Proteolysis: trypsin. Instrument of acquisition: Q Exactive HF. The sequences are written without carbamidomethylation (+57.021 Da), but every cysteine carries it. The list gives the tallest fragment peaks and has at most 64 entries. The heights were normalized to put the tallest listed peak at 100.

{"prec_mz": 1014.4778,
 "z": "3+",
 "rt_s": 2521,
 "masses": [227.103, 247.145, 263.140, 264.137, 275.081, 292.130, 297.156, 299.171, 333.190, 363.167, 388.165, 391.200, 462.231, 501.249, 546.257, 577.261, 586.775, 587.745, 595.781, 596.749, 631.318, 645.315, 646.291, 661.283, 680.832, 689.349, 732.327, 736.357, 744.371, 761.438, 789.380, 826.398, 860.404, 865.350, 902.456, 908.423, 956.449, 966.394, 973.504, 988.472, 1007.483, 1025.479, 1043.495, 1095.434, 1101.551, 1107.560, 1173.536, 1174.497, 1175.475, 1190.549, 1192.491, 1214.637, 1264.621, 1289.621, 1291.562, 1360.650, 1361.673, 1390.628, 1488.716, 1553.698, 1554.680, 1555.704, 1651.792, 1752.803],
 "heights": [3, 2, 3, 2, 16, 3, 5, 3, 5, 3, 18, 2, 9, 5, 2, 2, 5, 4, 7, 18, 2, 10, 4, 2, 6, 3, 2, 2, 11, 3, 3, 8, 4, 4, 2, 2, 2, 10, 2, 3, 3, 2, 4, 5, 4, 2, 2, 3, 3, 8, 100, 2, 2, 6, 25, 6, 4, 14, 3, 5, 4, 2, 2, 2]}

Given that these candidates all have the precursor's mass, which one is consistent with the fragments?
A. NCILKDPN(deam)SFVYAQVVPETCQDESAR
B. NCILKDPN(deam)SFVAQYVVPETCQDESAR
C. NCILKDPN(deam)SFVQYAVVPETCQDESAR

Answer B: NCILKDPN(deam)SFVAQYVVPETCQDESAR. Compare the matched b and y ions: 24 for A, 28 for B and 24 for C.

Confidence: 0.95
Peak labels: PE internal = 227.103 | FV internal = 247.145 | YV internal = 263.140 | QY-CO internal = 264.137 | b2 = 275.081 | QY internal = 292.130 | VAQ internal = 299.171 | y3 = 333.190 | AQY internal = 363.167 | b3 = 388.165 | QYV internal = 391.200 | y4 = 462.231 | b4 = 501.249 | PN(deam)SFV internal = 546.257 | y5 = 577.261 | b10-H2O++ = 586.775 | y10-H2O++ = 587.745 | b10++ = 595.781 | y10++ = 596.749 | b11++ = 645.315 | y11++ = 646.291 | b12++ = 680.832 | b13-NH3++ = 736.357 | b6 = 744.371 | b14++ = 826.398 | y7 = 865.350 | b8 = 956.449 | y8 = 966.394 | b9-H2O = 1025.479 | b9 = 1043.495 | y9 = 1095.434 | b10-NH3 = 1173.536 | y10-NH3 = 1175.475 | b10 = 1190.549 | y10 = 1192.491 | b11 = 1289.621 | y11 = 1291.562 | b12 = 1360.650 | y12 = 1390.628 | b13 = 1488.716 | y13 = 1553.698 | b14 = 1651.792 | y15 = 1752.803